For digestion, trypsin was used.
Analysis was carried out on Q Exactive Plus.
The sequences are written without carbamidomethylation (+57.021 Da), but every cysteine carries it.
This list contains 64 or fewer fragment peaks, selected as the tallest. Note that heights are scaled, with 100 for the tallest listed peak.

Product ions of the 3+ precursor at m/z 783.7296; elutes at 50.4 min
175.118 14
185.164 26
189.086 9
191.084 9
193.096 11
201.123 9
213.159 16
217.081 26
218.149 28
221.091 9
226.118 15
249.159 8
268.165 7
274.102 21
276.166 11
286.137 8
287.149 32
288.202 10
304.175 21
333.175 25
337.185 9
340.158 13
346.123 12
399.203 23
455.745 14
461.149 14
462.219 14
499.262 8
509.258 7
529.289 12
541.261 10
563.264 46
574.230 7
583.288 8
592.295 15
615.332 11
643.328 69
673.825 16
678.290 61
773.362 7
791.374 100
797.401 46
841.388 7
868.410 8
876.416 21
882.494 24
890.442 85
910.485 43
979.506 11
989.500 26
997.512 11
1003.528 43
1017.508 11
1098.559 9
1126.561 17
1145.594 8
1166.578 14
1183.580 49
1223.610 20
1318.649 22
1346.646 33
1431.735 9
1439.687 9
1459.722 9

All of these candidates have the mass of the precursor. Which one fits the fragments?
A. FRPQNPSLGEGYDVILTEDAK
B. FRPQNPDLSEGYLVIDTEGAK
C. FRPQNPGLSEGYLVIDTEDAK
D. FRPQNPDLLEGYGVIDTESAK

Best fit: C

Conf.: confident
Marked peaks: 218.149 [y2]; 333.175 [y3]; 462.219 [y4]; 563.264 [y5]; 678.290 [y6]; 791.374 [y7]; 890.442 [y8]; 1003.528 [y9]; 1166.578 [y10]; 1223.610 [y11]; 1439.687 [y13]; 304.175 [b2]; 529.289 [b4]; 643.328 [b5]; 797.401 [b7]; 399.203 [b7 2+]; 910.485 [b8]; 455.745 [b8 2+]; 997.512 [b9]; 499.262 [b9 2+]; 1126.561 [b10]; 1183.580 [b11]; 592.295 [b11 2+]; 1346.646 [b12]; 673.825 [b12 2+]; 1459.722 [b13]; 201.123 [y2-NH3]; 773.362 [y7-H2O]; 287.149 [b2-NH3]; 979.506 [b9-H2O]; 583.288 [b11-H2O 2+]; 615.332 [a5]; 882.494 [a8]; 1098.559 [a10]; 1318.649 [a12]; 1431.735 [a13]; 185.164 [int(LV-CO)]; 189.086 [int(SE-CO)]; 193.096 [int(GY-CO)]; 213.159 [int(LV)]; 217.081 [int(SE)]; 221.091 [int(GY)]; 226.118 [int(PQ)]; 268.165 [int(PGL)]; 274.102 [int(SEG)]; 340.158 [int(PQN)]; 346.123 [int(DTE)]; 461.149 [int(DTED)]; 541.261 [int(PGLSEG)]